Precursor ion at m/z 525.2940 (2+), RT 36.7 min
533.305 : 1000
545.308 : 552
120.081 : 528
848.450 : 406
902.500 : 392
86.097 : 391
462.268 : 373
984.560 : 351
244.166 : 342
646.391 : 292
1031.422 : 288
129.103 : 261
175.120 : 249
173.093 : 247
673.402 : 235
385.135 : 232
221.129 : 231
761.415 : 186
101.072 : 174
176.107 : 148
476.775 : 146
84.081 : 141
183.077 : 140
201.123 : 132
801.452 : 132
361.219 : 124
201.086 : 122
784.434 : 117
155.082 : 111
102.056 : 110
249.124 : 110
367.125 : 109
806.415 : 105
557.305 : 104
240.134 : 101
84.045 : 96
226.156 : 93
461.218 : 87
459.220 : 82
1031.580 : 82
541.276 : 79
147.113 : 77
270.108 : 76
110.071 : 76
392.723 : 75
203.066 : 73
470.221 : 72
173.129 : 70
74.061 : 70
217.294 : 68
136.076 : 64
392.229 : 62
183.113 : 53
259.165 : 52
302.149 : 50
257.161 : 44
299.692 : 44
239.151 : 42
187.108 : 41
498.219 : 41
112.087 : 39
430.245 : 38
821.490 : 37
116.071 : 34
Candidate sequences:
1. FTQKPGFPK	firm, 99%
Modifications: none
Theoretical neutral mass: 1048.5706 Da
Mass error: +2.7 ppm
Share of listed intensity explained: 36%
Bonds covered: 6 of 8
Protein: Bromodomain adjacent to zinc finger domain protein 2A (BAZ2A, Q9UIF9)
Protein positions: 1732-1740
Protein's organism: Homo sapiens
Order not shown by the fragments: P5-F7
Fragment matches: 74.061 imm. T; 84.045 imm. Q-NH3; 84.081 imm. K-NH3; 101.072 imm. Q; 120.081 imm. F; 129.103 y1-H2O; 147.113 y1; 221.129 a2; 226.156 y2-H2O; 244.166 y2; 249.124 b2; 302.149 int. PGF; 392.723 y7-NH3(2+); 430.245 y4-H2O; 545.308 y5; 673.402 y6; 784.434 y7-NH3; 801.452 y7; 806.415 b7; 902.500 y8
Further peaks fit a co-eluting peptide: EASDIATSVR/2 at m/z 524.77, with 175.120 y1; 201.086 b2; 361.219 y3; 462.268 y4; 533.305 y5; 646.391 y6; 761.415 y7; 848.450 y8

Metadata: Species of origin: Homo sapiens. Recorded for this sample: extract: MHC class I immunoprecipitated peptides. Digestion protocol: none (no protease). Analysis was carried out on orbitrap.